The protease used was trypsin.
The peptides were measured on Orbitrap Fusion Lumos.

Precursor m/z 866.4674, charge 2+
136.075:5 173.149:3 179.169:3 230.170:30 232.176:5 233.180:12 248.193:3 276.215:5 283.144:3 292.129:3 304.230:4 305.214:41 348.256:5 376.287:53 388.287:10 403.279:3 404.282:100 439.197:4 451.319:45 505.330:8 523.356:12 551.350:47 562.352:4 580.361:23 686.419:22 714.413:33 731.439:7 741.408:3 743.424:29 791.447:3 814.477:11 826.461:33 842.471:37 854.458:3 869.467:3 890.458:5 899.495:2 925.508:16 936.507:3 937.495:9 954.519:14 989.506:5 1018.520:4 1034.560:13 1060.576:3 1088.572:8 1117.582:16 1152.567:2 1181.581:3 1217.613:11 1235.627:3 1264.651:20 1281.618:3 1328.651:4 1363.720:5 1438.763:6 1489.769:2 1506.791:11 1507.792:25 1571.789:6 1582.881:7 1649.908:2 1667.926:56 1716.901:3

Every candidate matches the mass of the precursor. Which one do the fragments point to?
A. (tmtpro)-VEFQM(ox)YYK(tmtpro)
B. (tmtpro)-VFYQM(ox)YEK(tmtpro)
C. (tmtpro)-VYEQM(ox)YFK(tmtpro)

(tmtpro)-VFYQM(ox)YEK(tmtpro), option B. How many b and y ions does each candidate match? 4 for A, 14 for B and 4 for C.

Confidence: 0.99
Peak assignments:
- Imm-Y, 136.075
- int. YQ, 292.129
- intact tag, 305.214
- a_1, 376.287
- b_1, 404.282
- int. FYQ, 439.197
- y_1, 451.319
- a_2, 523.356
- b_2, 551.350
- y_2-H2O, 562.352
- y_2, 580.361
- a_3, 686.419
- b_3, 714.413
- y_3, 743.424
- a_4, 814.477
- y_4-CH4SO, 826.461
- b_4, 842.471
- y_4, 890.458
- b_5-CH4SO, 925.508
- y_5-CH4SO, 954.519
- b_5, 989.506
- y_5, 1018.520
- b_6-CH4SO, 1088.572
- y_6-CH4SO, 1117.582
- b_6, 1152.567
- y_6, 1181.581
- b_7-CH4SO, 1217.613
- y_7-CH4SO, 1264.651
- b_7, 1281.618
- y_7, 1328.651